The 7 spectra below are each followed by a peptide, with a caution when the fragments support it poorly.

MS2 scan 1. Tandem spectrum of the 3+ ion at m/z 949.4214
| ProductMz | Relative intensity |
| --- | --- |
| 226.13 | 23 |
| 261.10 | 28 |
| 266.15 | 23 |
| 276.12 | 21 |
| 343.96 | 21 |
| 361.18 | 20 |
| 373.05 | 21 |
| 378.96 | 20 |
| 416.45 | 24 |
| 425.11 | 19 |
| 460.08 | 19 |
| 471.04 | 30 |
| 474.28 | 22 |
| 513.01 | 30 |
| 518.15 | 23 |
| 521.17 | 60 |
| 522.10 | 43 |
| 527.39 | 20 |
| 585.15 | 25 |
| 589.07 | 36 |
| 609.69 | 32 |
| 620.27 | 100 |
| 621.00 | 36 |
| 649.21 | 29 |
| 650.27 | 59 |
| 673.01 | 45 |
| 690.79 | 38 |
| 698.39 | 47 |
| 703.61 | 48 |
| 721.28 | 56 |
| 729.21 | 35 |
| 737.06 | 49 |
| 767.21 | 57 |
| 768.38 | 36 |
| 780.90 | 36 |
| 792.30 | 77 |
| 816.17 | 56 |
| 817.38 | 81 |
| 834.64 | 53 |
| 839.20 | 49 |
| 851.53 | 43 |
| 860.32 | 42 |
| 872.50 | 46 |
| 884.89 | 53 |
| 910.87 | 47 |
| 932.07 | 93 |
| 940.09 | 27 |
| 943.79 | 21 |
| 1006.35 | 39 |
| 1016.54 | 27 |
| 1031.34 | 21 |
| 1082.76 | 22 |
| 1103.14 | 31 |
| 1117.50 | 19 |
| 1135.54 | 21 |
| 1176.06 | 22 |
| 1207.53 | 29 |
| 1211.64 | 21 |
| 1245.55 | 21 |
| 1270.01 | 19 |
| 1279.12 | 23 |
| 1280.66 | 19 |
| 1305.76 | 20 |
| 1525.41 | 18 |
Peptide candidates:
1. FIEEC(+57.02)SFVSDKDASLAFFDDC(+57.02)VDK with an M+2 precursor (very weak, 10%)
2. APFHTPPEEPNEC(+57.02)DFKN(+0.98)MDSLPSGK with an M+1 precursor (very weak, 10%)
3. APFHTPPEEPN(+0.98)EC(+57.02)DFKNMDSLPSGK with an M+1 precursor (very weak, 5%)
4. none of these (moderate, 75%)
Peak assignments, assuming the first:
261.10 b2
361.18 y3
521.17 y4
729.21 b12(2+)
816.17 y14(2+)
1211.64 y10-18

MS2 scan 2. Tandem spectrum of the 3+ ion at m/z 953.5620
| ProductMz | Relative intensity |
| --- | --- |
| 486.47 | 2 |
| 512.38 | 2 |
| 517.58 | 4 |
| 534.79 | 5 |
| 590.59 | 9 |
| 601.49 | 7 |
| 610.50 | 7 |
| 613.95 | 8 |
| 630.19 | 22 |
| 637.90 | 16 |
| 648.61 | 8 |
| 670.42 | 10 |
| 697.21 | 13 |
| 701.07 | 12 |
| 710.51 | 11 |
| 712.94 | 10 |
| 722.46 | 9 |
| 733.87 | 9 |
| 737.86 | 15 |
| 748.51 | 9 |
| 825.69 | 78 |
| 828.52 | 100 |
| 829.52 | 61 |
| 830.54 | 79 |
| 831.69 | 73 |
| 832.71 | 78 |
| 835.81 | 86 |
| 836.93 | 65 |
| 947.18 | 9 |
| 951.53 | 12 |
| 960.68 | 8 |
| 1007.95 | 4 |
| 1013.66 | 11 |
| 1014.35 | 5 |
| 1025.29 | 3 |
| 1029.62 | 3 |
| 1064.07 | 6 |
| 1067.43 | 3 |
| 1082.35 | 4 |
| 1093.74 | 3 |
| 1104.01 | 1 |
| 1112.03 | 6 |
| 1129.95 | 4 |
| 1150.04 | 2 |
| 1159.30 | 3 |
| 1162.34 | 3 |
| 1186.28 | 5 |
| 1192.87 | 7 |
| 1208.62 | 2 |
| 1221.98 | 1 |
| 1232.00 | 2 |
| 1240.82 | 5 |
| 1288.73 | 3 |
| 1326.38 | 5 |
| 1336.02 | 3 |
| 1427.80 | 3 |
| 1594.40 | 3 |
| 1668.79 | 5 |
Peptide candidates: not identified

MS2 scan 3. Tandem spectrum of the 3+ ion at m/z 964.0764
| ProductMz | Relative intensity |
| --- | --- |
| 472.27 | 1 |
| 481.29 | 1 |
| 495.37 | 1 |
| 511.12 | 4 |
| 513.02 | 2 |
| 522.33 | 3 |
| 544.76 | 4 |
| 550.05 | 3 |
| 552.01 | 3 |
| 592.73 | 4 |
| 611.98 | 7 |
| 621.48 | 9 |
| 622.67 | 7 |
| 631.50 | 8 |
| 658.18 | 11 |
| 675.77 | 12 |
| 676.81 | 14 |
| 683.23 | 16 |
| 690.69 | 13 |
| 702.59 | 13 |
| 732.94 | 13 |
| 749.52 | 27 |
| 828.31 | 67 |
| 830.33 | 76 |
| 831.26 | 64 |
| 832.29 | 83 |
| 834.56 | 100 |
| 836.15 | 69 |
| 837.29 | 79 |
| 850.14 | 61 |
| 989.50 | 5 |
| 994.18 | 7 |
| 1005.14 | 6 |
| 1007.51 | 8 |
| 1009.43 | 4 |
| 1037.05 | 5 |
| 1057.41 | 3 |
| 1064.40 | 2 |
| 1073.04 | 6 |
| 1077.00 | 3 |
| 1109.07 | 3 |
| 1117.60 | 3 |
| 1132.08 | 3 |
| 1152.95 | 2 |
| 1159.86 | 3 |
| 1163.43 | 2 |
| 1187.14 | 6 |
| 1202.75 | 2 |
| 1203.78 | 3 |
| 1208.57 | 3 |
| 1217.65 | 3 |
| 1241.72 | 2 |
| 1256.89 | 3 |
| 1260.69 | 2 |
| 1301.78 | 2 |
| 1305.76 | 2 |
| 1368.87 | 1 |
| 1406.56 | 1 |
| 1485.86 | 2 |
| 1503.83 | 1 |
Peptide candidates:
1. SGQSSRSEQHGSSSGLSSSYGQHGSGSHQ (very weak, 25%)
2. none of these (moderate, 75%)
Peak assignments:
658.18 b13(2+)
830.33 b17(2+)
832.29 y17(2+)
837.29 y8
1057.41 y10
1260.69 b26(2+)

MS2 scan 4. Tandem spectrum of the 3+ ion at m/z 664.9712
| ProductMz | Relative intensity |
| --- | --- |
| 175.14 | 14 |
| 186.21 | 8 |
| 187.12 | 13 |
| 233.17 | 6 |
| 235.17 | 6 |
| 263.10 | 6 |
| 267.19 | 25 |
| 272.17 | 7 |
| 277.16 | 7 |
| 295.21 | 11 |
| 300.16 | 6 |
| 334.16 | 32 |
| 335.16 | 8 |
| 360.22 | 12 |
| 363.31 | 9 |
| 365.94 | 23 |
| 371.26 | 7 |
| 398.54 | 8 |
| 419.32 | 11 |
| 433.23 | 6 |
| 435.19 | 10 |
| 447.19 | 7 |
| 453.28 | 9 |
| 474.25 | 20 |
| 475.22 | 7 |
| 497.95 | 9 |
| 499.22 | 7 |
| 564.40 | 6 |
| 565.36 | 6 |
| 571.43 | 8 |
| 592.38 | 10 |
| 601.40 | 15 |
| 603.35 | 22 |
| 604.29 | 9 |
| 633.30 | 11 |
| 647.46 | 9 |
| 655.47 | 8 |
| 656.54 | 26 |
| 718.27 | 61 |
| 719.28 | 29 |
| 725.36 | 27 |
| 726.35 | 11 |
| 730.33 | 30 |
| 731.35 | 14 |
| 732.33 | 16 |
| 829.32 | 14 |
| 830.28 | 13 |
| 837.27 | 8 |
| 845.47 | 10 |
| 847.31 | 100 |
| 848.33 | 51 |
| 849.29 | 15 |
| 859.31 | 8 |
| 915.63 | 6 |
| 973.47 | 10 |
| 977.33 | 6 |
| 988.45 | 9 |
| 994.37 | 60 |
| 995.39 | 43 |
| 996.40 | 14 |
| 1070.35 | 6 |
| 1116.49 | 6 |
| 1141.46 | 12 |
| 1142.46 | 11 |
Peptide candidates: no peptide assigned

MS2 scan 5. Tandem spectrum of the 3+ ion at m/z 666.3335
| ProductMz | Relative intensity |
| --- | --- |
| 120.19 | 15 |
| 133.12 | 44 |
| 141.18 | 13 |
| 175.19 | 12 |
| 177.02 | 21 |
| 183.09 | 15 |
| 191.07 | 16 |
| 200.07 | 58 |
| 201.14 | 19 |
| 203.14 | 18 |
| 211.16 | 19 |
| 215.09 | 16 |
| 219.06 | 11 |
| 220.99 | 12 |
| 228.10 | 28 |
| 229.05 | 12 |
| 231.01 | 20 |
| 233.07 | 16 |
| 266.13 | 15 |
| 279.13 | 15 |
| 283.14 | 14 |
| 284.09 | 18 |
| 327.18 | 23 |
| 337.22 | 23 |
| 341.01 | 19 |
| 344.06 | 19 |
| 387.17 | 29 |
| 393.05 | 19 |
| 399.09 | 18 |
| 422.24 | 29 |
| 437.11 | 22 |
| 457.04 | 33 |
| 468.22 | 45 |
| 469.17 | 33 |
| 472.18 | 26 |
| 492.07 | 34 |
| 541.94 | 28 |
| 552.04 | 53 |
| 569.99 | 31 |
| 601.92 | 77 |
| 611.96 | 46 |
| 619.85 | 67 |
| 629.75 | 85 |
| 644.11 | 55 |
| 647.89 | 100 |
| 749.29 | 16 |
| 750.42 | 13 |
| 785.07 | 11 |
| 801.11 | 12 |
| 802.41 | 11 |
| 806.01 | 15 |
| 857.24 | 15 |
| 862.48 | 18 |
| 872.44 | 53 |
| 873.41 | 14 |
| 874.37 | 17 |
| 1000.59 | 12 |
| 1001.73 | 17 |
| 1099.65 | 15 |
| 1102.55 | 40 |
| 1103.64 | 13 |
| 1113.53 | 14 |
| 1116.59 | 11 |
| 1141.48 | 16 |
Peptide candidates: no peptide assigned

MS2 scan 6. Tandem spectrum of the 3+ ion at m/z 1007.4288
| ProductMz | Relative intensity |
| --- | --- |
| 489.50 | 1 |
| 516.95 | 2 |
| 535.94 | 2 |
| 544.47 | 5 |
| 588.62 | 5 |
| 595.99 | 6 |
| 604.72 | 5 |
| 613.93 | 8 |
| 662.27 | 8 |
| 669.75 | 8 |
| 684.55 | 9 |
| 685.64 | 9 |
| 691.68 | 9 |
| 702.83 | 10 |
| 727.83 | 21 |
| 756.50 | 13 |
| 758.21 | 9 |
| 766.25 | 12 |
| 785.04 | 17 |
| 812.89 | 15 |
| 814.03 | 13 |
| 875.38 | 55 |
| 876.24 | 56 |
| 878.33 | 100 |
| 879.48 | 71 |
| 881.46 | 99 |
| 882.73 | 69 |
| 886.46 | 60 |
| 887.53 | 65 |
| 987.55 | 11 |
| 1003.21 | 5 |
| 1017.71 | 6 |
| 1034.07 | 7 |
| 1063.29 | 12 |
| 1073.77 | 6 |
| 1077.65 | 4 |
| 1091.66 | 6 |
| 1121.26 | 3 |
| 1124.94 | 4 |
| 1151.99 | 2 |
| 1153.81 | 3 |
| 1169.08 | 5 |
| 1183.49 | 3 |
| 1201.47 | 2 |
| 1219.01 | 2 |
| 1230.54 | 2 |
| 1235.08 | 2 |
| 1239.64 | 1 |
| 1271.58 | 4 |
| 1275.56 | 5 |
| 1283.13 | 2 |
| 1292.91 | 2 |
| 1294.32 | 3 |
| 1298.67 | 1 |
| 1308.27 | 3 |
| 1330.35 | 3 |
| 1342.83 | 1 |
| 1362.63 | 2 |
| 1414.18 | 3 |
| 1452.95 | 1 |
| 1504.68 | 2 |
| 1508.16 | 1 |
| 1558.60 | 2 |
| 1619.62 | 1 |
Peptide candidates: unidentified

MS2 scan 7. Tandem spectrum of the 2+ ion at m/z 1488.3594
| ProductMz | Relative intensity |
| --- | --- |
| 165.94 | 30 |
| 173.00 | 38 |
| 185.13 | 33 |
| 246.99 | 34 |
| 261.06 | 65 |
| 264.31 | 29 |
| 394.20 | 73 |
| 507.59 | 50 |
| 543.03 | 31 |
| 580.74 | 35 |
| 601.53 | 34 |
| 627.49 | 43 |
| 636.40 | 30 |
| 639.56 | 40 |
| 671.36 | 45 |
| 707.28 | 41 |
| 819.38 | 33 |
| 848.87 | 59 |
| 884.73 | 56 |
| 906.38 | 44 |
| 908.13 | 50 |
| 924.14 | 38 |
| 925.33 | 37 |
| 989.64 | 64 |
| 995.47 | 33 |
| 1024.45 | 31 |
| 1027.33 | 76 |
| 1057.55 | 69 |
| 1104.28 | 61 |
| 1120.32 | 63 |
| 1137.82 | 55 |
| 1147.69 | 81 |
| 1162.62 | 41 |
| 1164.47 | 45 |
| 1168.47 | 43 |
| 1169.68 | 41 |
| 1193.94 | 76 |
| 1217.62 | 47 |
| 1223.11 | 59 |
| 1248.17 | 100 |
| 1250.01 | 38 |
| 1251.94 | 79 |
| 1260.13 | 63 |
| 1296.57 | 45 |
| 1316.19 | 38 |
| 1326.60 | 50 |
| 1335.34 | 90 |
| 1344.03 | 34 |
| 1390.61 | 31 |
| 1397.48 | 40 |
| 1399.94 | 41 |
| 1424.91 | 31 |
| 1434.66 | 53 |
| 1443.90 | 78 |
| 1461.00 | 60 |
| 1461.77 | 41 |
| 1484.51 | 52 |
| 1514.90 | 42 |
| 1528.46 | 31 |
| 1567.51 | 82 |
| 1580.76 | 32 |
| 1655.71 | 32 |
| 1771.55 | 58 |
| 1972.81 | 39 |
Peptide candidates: unassigned

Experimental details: Taxon: Homo sapiens. The study examines how the transcription factor ONECUT2 drives lineage plasticity and resistance to hormonal therapy in prostate cancer. Myc-Trap pull-down of ONECUT2-myc, gel-enhanced in-gel tryptic digestion, 50-cm EASY-Spray C18 column, 1-h gradient, Orbitrap Fusion Lumos DDA, HCD with ion trap MS/MS. Cleaved with trypsin. What were the spectra measured on? Orbitrap Fusion Lumos. Fragments were measured at unit resolution, so match them within 0.5 m/z.